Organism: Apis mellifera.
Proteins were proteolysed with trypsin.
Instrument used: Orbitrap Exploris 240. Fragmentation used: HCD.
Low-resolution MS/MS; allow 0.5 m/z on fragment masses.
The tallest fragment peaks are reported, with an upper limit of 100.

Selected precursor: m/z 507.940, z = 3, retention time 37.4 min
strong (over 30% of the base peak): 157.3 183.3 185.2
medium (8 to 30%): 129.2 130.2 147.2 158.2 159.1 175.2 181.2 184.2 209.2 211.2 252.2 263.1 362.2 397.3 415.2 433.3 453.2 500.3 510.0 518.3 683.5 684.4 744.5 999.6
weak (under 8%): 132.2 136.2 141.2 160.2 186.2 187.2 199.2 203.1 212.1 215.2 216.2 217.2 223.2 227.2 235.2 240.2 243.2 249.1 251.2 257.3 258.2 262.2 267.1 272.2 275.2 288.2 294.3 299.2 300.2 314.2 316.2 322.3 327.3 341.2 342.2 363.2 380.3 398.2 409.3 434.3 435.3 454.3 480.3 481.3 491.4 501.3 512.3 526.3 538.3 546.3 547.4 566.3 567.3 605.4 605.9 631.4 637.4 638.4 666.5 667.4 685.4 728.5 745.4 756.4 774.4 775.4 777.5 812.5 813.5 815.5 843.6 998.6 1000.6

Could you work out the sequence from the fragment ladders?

The precursor, m/z 507.940 with charge state 3+, has neutral mass 1520.798 Da.

y series, read from the C-terminus, starting from water plus a proton (19.018):
y1 147.2: +128.2 = K/Q
y2 275.2: +128.0 = K/Q
y3 362.2: +87.0 = S
y4 433.3: +71.1 = A
y5 546.3: +113.0 = L/I
y6 683.5: +137.2 = H
y7 812.5: +129.0 = E
y8 998.6: +186.1 = W
The whole peptide (MH+) lies 523.2 above the last y ion, matching a gap, left open

With a proton (1.007) as the starting point, the b ladder from the N-terminus reads:
b2 185.2: +184.2 = possibly A + L/I, or P + S
b3 314.2: +129.0 = E

Joining the ladders at b 314.2 and y 998.6: 210.0 = possibly L/I + P

That gives {184.2}E{210.0}WEHLAS(K/Q)(K/Q); these steps do not settle the rest. L stands for leucine or isoleucine, which have the same mass.

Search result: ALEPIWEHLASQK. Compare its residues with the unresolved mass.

AL weighs 184.121, for the gap of 184.2.
PI weighs 210.137, for the gap of 210.0.
Its calculated mass is 1520.799 Da, and the precursor gives 1520.798.

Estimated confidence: 0.99
Marked peaks: 147.2 (y(1)+), 275.2 (y(2)+), 362.2 (y(3)+), 433.3 (y(4)+), 546.3 (y(5)+), 683.5 (y(6)+), 812.5 (y(7)+), 998.6 (y(8)+), 185.2 (b(2)+), 314.2 (b(3)+), 257.3 (y(2)-H2O+), 415.2 (y(4)-H2O+), 157.3 (a(2)+), 129.2 (y(1)-H2O+ or y(2)-H2O++), 159.1 (immonium W)